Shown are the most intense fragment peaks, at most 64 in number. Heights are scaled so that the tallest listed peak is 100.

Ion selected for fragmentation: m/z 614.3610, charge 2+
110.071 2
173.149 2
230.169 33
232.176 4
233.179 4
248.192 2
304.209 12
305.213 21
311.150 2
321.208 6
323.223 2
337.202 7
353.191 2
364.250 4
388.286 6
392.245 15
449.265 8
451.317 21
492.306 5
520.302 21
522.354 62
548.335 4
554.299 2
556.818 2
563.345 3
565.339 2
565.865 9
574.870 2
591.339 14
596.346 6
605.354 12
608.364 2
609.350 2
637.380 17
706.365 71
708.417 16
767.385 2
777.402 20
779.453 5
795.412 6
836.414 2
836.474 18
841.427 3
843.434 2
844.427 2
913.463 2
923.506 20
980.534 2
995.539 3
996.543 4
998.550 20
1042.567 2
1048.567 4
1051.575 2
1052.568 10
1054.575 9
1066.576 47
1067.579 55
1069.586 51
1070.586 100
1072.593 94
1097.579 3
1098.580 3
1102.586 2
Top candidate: [+304.2071]-SGAADAK[+304.2071] (prob. 99%)
Calculated monoisotopic mass: 1226.7116 Da | Error: -3.4 ppm | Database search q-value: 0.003 | Termini: one end was not made by the enzyme | Residues whose order the peaks leave open: none
Peak labels: y(1) = 451.317 | y(2) = 522.354 | y(3) = 637.380 | y(4) = 708.417 | y(5) = 779.453 | y(6) = 836.474 | b(1) = 392.245 | b(2) = 449.265 | b(3) = 520.302 | b(4) = 591.339 | b(5) = 706.365 | b(6) = 777.402 | a(1) = 364.250 | a(3) = 492.306 | a(4) = 563.345 | parent-H2O^2 = 605.354 | whole tag = 305.213

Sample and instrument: Phosphoproteomics runs (pSer/pThr/pTyr) of TMT-labelled multiplexed samples, acquired in several TMT batches, each fractionated before LC-MS. Conditions of this sample: fraction: 6. The peptides result from digestion with trypsin. The fragmentation method was HCD.